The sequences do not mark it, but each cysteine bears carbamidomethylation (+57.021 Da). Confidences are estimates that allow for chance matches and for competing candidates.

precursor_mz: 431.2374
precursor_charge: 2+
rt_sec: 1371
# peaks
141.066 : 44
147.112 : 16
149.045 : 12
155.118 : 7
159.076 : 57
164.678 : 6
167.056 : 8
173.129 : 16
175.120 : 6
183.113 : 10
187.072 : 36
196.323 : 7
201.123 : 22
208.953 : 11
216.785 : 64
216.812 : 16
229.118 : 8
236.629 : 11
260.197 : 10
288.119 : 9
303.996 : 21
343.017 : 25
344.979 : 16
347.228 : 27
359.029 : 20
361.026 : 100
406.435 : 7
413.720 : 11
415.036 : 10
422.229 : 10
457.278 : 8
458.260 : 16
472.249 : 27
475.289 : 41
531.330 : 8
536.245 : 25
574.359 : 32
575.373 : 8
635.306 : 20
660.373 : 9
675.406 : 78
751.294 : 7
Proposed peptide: GETVQSLK - 99%
Formula: C36H64N10O14 | Calculated monoisotopic mass: 860.4603 Da | Error: -0.1 ppm | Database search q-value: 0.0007 | Source protein: Guanine nucleotide-binding protein subunit beta-5b (gnb5b, Q6PBY0) | Residues: 51-58 | Protein's organism: Danio rerio
Explained peaks: 147.112 is y1, 159.076 is a2, 187.072 is b2, 260.197 is y2, 288.119 is b3, 347.228 is y3, 422.229 is p-H2O++, 457.278 is y4-H2O, 458.260 is y4-NH3, 475.289 is y4, 574.359 is y5, 675.406 is y6

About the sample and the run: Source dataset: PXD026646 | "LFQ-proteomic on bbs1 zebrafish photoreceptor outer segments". The sample under study is from Danio rerio. Recorded for this sample: material: photoreceptor outer segments (retina); genotype: wild type sibling; time: adult, 5 months; extract: sucrose gradient enriched outer segments. Protein digestion was performed with trypsin. Instrument: Q Exactive HF (fragmentation by HCD).